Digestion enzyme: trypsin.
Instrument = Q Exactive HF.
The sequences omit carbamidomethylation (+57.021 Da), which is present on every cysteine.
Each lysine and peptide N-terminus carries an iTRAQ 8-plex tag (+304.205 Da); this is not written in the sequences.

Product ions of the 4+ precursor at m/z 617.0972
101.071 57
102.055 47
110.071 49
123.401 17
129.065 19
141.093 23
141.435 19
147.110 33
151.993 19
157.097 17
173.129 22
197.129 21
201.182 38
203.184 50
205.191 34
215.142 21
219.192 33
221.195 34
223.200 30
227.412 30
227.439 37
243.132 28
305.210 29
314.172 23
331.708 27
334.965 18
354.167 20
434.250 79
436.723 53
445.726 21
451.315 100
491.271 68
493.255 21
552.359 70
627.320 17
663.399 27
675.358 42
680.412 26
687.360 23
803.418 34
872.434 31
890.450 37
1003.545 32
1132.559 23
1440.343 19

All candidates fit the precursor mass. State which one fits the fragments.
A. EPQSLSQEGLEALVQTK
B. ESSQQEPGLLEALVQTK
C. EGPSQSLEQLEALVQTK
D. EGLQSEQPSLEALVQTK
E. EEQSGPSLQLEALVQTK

Best fit: C

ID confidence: confident
Fragment assignments: 451.315 y1 | 552.359 y2 | 680.412 y3 | 434.250 b1 | 491.271 b2 | 675.358 b4 | 803.418 b5 | 890.450 b6 | 1003.545 b7 | 1132.559 b8 | 663.399 y3-NH3 | 331.708 y3-H2O^2 | 872.434 b6-H2O | 101.071 Q immonium | 102.055 E immonium | 305.210 tag ion